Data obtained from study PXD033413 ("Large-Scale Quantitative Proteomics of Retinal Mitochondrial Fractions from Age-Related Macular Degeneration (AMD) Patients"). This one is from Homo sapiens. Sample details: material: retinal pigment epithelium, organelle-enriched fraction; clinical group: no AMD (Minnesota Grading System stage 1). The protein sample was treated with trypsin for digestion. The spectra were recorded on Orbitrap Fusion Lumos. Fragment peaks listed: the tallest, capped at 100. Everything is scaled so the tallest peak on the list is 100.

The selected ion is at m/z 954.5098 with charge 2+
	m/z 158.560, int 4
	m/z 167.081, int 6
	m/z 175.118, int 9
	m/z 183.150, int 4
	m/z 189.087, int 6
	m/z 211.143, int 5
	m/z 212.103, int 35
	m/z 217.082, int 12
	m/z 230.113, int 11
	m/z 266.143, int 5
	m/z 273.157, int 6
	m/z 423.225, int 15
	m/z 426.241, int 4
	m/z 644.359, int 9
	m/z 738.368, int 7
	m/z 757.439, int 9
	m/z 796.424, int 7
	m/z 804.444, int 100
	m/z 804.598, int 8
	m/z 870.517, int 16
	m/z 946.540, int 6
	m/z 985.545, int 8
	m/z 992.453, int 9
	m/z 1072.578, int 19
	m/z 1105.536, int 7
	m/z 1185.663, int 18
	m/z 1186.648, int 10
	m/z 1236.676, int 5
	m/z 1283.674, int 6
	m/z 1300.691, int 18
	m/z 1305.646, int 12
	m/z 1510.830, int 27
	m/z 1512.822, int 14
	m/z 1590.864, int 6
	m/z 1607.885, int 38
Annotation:
ion	m/z
y1+	175.118
y5+	644.359
y6+	757.439
y7+	870.517
y8+	985.545
y9+	1072.578
y10+	1185.663
y11+	1300.691
y13+	1510.830
y14+	1607.885
y14++	804.444
b3+	230.113
y11-NH3+	1283.674
y14-NH3+	1590.864
b3-H2O+	212.103
int(PL-CO)	183.150
int(PL)	211.143
int(PPLD)	423.225
Plausible peptides:
  ASAAPPLDLSDLLQLNNR (high)
Modified residues: none
Calculated monoisotopic mass: 1907.0112 Da
Intensity explained: 74%
Cleavages seen: 11 of 17
Source protein: Inositol polyphosphate 5-phosphatase K (INPP5K, Q9BT40)
Observed mass: 1907.005 Da
Order taken from the database: A1-A3, P6-L7, Q14-N17